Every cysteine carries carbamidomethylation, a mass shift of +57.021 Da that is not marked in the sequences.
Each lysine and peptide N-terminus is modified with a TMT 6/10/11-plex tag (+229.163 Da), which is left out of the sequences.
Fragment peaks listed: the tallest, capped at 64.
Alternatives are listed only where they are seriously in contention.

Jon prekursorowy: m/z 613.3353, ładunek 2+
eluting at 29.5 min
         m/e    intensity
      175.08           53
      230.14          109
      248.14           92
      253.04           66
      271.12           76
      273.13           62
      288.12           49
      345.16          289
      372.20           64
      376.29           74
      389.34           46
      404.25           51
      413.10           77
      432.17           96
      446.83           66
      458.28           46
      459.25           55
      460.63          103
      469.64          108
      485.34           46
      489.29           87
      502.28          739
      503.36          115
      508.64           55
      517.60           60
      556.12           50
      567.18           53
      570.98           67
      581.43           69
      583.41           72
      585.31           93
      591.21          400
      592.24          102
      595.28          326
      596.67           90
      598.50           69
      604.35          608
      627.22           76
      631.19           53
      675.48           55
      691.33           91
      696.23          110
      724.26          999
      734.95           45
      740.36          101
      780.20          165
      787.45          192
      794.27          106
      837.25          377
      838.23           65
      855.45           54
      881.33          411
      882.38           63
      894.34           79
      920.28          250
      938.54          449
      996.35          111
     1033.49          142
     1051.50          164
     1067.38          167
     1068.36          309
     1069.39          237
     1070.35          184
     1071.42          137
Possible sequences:
1) DSYELTLR (confidence 99%)
Mods: only the fixed ones
Molecular formula: C51[13C]4H89N12[15N]O18
Calculated monoisotopic mass: 1224.6553 Da
Protein match: Protocadherin-7 (PCDH7, O60245)
Location: 272-279
Species: Homo sapiens
Order taken from the database: none
Ions assigned:
  175.08 y1+
  288.12 y2+
  389.34 y3+
  502.28 y4+
  794.27 y6+
  881.33 y7+
  345.16 b1+
  432.17 b2+
  595.28 b3+
  724.26 b4+
  837.25 b5+
  938.54 b6+
  1051.50 b7+
  271.12 y2-NH3+
  372.20 y3-NH3+
  485.34 y4-NH3+
  1033.49 b7-H2O+
  404.25 a2+
  567.18 a3+
  604.35 precursor-H2O++
  503.36 y4+ isotope
  838.23 b5+ isotope
  882.38 y7+ isotope

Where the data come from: The biological material was derived from Homo sapiens. The study maps proteins near the angiotensin II type 1 receptor (AT1R) after stimulation with six ligands of different bias (full agonist, partial agonist, G protein-biased and beta-arrestin-biased agonists) at 90 s, 10 min and 60 min, using APEX peroxidase proximity labeling in receptor-overexpressing cells. Biotinylated proteins were enriched and quantified by multiplexed TMT proteomics, with four independent experiments per time point. Experimental condition: material: cells (streptavidin-enriched proximity-labeled proteins); genotype: doxycycline-inducible AT1R-APEX overexpression; extract: biotin-streptavidin enrichment; method: TMT multiplexed labeling, Orbitrap. Digest: trypsin. Fragmentation was carried out by CID. The fragment scans are low resolution (about ±0.5 m/z).